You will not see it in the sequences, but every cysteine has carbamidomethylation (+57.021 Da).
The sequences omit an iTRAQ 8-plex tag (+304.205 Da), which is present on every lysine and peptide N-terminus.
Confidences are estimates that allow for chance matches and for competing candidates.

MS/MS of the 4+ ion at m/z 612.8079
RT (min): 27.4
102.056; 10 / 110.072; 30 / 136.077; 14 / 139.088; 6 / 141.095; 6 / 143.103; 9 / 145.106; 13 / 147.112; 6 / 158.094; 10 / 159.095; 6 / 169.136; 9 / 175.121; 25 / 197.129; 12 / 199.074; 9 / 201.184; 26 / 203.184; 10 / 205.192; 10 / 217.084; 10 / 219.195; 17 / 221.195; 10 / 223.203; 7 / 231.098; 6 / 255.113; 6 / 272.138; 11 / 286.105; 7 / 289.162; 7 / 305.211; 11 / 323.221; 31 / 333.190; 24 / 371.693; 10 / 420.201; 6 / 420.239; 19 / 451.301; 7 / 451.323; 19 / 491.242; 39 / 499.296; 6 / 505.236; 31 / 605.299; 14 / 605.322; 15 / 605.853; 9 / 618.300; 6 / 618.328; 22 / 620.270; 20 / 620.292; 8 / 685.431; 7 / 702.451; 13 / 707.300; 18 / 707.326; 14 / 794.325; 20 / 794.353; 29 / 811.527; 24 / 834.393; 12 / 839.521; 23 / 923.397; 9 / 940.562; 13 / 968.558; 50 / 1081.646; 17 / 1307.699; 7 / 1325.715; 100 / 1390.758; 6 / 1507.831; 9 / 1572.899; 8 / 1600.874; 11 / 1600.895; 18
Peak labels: y_1 (175.121); y_2 (289.162); y_3 (420.201); y_4 (491.242); y_5 (620.292); y_6 (707.326); y_7 (794.353); y_8 (923.397); b_3 (702.451); b_4 (839.521); b_5 (968.558); b_6 (1081.646); b_7^2 (605.853); b_8 (1325.715); y_1-NH3 (158.094); y_2-NH3 (272.138); b_3-NH3 (685.431); b_8-H2O (1307.699); b_10-H2O (1507.831); a_4 (811.527); a_5 (940.562); int(ES-H2O) (199.074); int(ES) (217.084); int(TE) (231.098); E immonium (102.056); H immonium (110.072)
Putative peptide: RLQHELEDVTESSEAMNR (0.99)
Modified residues: only the fixed ones
Molecular formula: C93[13C]7H166N31[15N]O37S
Theoretical neutral mass: 2447.2018 Da
Precursor error: +0.3 ppm
Intensity explained: 50%
Cleavages seen: 14 of 17
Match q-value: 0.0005
Taxon: Felis catus

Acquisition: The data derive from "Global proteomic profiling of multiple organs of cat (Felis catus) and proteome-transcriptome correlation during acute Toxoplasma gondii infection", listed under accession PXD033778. This sample is of Felis catus origin. The sample: time: 7 days post-infection. Protein cleavage by trypsin. Data were collected on TripleTOF 5600.